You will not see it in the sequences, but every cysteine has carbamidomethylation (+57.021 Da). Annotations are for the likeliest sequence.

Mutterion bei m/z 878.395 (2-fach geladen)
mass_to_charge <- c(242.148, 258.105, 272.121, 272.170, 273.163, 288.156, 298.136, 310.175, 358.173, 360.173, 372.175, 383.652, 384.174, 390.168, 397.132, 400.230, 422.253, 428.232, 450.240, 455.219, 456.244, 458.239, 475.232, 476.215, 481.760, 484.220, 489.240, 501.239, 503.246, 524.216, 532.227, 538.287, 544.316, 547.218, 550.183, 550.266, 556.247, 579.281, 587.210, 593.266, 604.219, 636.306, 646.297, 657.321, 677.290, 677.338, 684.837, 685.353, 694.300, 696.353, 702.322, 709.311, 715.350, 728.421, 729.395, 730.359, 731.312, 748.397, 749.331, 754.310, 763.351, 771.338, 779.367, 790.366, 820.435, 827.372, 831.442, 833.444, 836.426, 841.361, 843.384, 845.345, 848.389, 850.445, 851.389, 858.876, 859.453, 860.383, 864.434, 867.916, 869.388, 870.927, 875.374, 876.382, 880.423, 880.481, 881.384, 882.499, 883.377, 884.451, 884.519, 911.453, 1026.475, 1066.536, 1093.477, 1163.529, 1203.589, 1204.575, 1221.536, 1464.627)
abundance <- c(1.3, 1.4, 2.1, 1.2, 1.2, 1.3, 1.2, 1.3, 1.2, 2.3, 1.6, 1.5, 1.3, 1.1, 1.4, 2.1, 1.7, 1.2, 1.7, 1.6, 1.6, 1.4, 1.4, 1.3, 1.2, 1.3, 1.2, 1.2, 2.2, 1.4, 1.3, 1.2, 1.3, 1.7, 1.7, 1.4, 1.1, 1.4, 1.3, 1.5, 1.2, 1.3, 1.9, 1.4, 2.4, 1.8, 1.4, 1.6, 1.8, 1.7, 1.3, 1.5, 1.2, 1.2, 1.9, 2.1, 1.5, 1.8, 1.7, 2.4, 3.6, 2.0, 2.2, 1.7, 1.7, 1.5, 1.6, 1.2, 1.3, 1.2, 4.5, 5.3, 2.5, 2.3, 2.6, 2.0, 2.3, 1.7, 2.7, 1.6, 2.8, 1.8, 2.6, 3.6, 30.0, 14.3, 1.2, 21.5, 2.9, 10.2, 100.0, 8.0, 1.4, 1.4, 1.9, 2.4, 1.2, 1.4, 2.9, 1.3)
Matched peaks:
538.29 → y4
685.35 → y5 +F
911.45 → y7 +PE
1026.48 → y8 +D
1163.53 → y9 +H
763.35 → y12++ +FQS
593.27 → b5
845.35 → b7 +HD
869.39 → prec-H2O++
Peptide: TEFQSHDPEFDYLK
Reliability: 90%
Chemical formula: C80H110N18O27; Monoisotopic mass: 1754.7788 Da; Explained intensity: 8%; Backbone bonds with an ion: 6 of 13; Observed mass: 1754.775 Da; Order taken from the database: T1-E2, F3-S5, P8-E9, D11-K14

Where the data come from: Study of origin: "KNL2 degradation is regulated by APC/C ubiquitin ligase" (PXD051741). In terms of species, the sample is from Arabidopsis thaliana. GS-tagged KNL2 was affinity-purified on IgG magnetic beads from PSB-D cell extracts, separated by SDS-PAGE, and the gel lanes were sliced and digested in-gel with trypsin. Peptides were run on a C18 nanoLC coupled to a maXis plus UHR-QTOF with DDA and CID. Conditions of this sample: extract: IgG bead affinity purification, in-gel tryptic digest. Cleavage enzyme: trypsin. Instrument: maXis.